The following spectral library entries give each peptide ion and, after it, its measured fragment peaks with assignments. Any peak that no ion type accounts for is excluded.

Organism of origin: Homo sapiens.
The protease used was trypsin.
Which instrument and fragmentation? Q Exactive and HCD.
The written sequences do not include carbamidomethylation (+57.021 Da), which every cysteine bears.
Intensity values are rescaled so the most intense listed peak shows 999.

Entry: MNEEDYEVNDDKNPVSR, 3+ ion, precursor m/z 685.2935
> 136.08 999 [imm. Y]
> 158.09 259 [y1-NH3]
> 175.12 642 [y1]
> 229.06 170 [b2-NH3]
> 246.09 482 [b2]
> 262.15 181 [y2]
> 458.27 717 [y4]
> 572.31 472 [y5]
> 636.81 165 [y11²⁺]
> 679.61 388 [precursor-NH3³⁺]
> 700.41 269 [y6]
> 718.34 252 [y12²⁺]
> 775.85 321 [y13²⁺]
> 815.44 225 [y7]
> 840.37 341 [y14²⁺]
> 904.90 644 [y15²⁺]
> 930.46 213 [y8]
> 961.92 434 [y16²⁺]
> 1027.48 150 [y9-NH3]
> 1044.50 414 [y9]
> 1143.57 185 [y10]
Confidence in the match: high

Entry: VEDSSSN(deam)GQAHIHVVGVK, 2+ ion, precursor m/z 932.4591
> 110.07 871 [imm. H]
> 129.10 603 [y1-H2O]
> 130.09 479 [y1-NH3]
> 147.11 898 [y1]
> 201.12 999 [a2]
> 203.07 169 [int DS]
> 209.14 237 [int HV-CO]
> 227.07 194 [int ED-H2O]
> 229.12 656 [b2]
> 237.13 221 [int HV]
> 245.08 216 [int ED]
> 246.18 216 [y2]
> 251.15 272 [int HI]
> 303.20 908 [y3]
> 344.15 433 [b3]
> 402.27 720 [y4]
> 501.34 331 [y5]
> 572.83 324 [y11²⁺]
> 630.34 191 [y12²⁺]
> 638.40 684 [y6]
> 682.29 171 [b13²⁺]
> 720.26 266 [b7]
> 751.48 270 [y7]
> 760.89 335 [y15²⁺]
> 809.88 206 [b16²⁺]
> 818.40 233 [y16²⁺]
> 859.41 233 [b17²⁺]
> 888.54 343 [y8]
> 923.45 493 [precursor-H2O²⁺]
> 959.58 275 [y9]
> 1144.66 559 [y11]
> 1259.68 343 [y12]
> 1346.71 232 [y13]
> 1363.58 187 [b13]
> 1462.65 196 [b14]
Confidence in the match: high